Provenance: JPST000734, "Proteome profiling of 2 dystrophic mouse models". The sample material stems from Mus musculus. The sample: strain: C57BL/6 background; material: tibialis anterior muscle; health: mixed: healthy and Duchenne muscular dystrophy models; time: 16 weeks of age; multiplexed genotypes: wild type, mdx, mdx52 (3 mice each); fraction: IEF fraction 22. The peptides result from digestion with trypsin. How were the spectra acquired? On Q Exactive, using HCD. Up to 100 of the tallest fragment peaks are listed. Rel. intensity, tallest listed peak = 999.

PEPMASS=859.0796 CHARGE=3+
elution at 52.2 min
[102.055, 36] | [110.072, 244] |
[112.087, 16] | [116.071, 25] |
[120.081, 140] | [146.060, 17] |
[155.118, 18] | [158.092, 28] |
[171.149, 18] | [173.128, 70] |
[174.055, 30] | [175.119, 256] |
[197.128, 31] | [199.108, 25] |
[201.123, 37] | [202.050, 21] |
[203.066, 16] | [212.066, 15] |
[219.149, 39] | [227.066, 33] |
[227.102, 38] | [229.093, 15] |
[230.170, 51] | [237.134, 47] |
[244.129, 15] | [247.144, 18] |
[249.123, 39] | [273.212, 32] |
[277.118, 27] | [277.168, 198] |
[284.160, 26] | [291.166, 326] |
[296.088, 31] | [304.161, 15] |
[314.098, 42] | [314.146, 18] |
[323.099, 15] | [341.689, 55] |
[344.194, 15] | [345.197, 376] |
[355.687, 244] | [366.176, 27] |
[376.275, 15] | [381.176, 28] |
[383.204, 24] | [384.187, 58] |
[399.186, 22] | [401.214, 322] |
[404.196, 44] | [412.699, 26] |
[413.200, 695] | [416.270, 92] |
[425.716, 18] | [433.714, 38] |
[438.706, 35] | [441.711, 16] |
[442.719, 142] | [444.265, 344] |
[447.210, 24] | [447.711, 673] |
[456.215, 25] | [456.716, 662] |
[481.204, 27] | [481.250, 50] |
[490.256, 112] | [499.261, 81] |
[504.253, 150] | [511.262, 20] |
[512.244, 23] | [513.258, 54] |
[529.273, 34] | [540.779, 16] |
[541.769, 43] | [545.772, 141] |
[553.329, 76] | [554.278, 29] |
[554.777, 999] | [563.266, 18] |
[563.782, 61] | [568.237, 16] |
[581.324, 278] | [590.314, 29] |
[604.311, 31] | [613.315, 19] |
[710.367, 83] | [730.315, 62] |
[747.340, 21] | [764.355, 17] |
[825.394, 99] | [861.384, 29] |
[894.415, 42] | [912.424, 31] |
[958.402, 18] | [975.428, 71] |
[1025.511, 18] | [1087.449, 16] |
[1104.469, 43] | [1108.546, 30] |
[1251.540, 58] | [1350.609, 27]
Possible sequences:
#1 [TMT6plex]-DVHEDSLTVVFENNW[Dioxidation]QPER - highly likely, 90%
Error: -0.8 ppm; Matched intensity: 82%; Bond coverage: 18 of 18; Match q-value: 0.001; From protein: RNA-binding protein FXR1 (Fxr1, Q61584); Position in protein: 22-40; Observed mass: 2574.217 Da
Assigned peaks: 175.119 (y1), 304.161 (y2), 401.214 (y3), 529.273 (y4), 747.340 (y5), 861.384 (y6), 975.428 (y7), 1104.469 (y8), 1251.540 (y9), 1350.609 (y10), 345.197 (b1), 444.265 (b2), 581.324 (b3), 291.166 (b3^2+), 710.367 (b4), 355.687 (b4^2+), 825.394 (b5), 413.200 (b5^2+), 912.424 (b6), 456.716 (b6^2+), 1025.511 (b7), 513.258 (b7^2+), 563.782 (b8^2+), 613.315 (b9^2+), 158.092 (y1-17), 383.204 (y3-18), 384.187 (y3-17), 511.262 (y4-18), 512.244 (y4-17), 730.315 (y5-17), 958.402 (y7-17), 1087.449 (y8-17), 404.196 (b5-18^2+), 894.415 (b6-18), 447.711 (b6-18^2+), 504.253 (b7-18^2+), 1108.546 (b8-18), 554.777 (b8-18^2+), 604.311 (b9-18^2+), 416.270 (a2), 553.329 (a3), 173.128 (internal SL-28), 199.108 (internal PE-28), 201.123 (internal SL), 203.066 (internal DS), 219.149 (internal VF-28), 227.102 (internal PE), 229.093 (internal NN), 237.134 (internal VH), 247.144 (internal VF), 249.123 (internal FE-28), 277.118 (internal FE), 366.176 (internal VHE), 481.204 (internal VHED), 102.055 (immonium E), 110.072 (immonium H), 112.087 (immonium R-17), 120.081 (immonium F), 230.170 (cleaved tag)